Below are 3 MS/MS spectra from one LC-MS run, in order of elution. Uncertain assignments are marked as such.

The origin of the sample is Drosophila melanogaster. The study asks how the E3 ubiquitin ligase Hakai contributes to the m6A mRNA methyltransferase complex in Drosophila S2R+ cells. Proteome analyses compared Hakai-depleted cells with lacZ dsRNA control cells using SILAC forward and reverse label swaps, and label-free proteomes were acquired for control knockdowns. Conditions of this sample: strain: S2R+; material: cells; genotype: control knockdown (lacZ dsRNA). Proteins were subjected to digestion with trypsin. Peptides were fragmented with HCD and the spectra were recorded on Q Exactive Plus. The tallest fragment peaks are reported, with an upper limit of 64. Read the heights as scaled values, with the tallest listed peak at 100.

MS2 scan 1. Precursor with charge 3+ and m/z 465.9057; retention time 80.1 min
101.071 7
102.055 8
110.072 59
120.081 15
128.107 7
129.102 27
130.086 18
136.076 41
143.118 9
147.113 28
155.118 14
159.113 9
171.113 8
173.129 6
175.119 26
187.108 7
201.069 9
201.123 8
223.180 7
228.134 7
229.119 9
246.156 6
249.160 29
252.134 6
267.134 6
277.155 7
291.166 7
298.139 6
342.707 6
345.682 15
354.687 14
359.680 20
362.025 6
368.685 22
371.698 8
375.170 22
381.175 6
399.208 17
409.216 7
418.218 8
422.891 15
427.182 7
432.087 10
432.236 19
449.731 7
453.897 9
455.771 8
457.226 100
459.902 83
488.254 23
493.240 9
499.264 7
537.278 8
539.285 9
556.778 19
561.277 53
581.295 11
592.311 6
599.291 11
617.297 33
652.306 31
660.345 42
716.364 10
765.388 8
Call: [Delta:H(2)C(2)]-EKDVTHVEWAR
How sure: favoured
Assigned peaks: precursor-18^3 (459.90) | H immonium (110.07) | y4 (561.28) | y5 (660.35) | y1 (175.12) | b6^2 (368.69) | b6-18^2 (359.68) | y9^2 (556.78) | y3 (432.24) | y6^2 (399.21) | b5-18 (581.30) | E immonium (102.06) | b7^2 (418.22) | y7^2 (449.73) | y8^2 (499.26) | b7-18^2 (409.22) | b2-17 (267.13) | y2 (246.16) | b3-18 (381.18)

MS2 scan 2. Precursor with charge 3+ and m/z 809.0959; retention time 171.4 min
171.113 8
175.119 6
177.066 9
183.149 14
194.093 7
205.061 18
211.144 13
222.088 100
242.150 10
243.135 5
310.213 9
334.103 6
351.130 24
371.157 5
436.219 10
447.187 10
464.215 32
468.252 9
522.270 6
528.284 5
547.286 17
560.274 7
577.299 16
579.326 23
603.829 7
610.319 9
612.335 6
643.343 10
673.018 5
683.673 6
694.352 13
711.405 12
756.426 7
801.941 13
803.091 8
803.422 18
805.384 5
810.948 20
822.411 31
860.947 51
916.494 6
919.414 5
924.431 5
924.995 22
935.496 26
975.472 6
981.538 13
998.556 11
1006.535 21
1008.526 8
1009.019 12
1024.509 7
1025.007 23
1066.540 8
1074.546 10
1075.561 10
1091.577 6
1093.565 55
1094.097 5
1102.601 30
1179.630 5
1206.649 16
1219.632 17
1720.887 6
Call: no peptide assigned

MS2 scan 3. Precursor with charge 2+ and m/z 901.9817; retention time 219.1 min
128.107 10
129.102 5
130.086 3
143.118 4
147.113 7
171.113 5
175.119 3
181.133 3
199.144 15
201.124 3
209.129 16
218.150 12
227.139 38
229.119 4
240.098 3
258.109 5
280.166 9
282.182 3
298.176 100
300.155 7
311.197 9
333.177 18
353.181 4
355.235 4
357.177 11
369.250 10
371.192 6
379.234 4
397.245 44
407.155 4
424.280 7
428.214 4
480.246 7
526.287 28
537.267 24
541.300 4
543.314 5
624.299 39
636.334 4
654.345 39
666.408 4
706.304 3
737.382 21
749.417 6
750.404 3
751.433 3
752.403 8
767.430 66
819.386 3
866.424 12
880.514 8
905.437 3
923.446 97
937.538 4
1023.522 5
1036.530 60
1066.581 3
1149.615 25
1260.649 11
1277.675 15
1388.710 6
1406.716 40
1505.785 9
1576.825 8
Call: [Acetyl]-LAAVEQLLGEISGFDAK
How sure: favoured
Assigned peaks: b3 (298.18) | y9 (923.45) | b7 (767.43) | y10 (1036.53) | b4 (397.25) | y13 (1406.72) | y6 (624.30) | b6 (654.35) | b2 (227.14) | b5 (526.29) | y11 (1149.62) | y5 (537.27) | y7 (737.38) | y3 (333.18) | b2-18 (209.13) | y12 (1277.68) | a2 (199.14) | y8 (866.42) | y2 (218.15) | int(VEQ) (357.18) | y12-17 (1260.65) | a4 (369.25) | a1 (128.11) | y14 (1505.79) | b3-18 (280.17) | b8 (880.51) | y15 (1576.83) | int(AVE) (300.16) | y1 (147.11) | y4 (480.25) | int(EQL) (371.19) | b7-18 (749.42) | y13-18 (1388.71) | int(EQ) (258.11) | int(AV) (171.11) | y1-18 (129.10) | b6-18 (636.33) | int(EQL-18) (353.18) | b4-18 (379.23) | int(AV-28) (143.12) | int(QLL) (355.24) | int(VE) (229.12) | int(AVEQ) (428.21) | int(SGFD) (407.16) | b9 (937.54) | int(EQ-18) (240.10) | y1-17 (130.09) | y9-18 (905.44) | b7-17 (750.40) | b10 (1066.58) | y2-17 (201.12)